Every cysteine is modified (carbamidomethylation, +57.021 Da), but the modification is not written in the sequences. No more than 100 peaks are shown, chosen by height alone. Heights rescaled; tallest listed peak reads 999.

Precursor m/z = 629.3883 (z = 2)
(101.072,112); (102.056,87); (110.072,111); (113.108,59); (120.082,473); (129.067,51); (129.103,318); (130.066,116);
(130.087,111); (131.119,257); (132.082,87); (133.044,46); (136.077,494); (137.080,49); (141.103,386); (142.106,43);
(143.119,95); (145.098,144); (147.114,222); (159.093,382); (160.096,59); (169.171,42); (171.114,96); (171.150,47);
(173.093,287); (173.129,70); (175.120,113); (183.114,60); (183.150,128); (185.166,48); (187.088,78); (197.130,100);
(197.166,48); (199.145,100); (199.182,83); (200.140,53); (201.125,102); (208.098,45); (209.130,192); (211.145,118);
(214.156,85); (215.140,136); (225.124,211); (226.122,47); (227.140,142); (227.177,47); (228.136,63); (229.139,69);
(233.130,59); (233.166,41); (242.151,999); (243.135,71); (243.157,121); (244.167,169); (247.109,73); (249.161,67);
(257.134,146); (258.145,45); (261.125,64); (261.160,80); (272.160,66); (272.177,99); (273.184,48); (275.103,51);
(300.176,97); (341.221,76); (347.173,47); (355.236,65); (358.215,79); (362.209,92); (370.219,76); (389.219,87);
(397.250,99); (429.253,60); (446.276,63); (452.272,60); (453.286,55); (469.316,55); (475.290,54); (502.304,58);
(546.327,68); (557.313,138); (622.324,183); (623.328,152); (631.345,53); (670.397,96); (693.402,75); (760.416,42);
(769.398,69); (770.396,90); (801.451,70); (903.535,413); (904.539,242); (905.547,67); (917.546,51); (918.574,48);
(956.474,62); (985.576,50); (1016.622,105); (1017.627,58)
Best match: IQIPLFAQLSK, 0.99
Chemical formula: C60H100N14O15; Calculated mass: 1256.7493 Da; Explained intensity: 36%; Bond coverage: 6 of 10; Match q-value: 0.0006; Source protein: Serine/threonine-protein phosphatase 2A 56 kDa regulatory subunit (RTS1, Q59Q44); Protein's organism: Candida albicans; Precursor neutral mass: 1256.762 Da
Peak assignments:
147.114 → y1
475.290 → y4
546.327 → y5
693.402 → y6
903.535 → y8
452.272 → y8^2
1016.622 → y9
242.151 → b2
355.236 → b3
129.103 → y1-H2O
130.087 → y1-NH3
225.124 → b2-NH3
214.156 → a2
347.173 → internal FAQ
358.215 → internal PLF
429.253 → internal PLFA
557.313 → internal PLFAQ
670.397 → internal PLFAQL
101.072 → imm Q
120.082 → imm F
243.157 → b2 isotope
904.539 → y8 isotope
905.547 → y8 2nd isotope
1017.627 → y9 isotope

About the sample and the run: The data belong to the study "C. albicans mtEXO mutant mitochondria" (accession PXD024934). The sample is from Candida albicans. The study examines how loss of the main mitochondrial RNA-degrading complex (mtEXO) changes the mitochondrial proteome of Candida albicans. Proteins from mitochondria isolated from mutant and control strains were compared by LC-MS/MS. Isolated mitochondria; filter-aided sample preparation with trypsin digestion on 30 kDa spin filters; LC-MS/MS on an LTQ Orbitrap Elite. Sample details: material: isolated mitochondria; extract: FASP trypsin digest. Peptides were generated by digestion with trypsin. Tandem mass spectra were obtained on LTQ Orbitrap Elite by means of HCD fragmentation.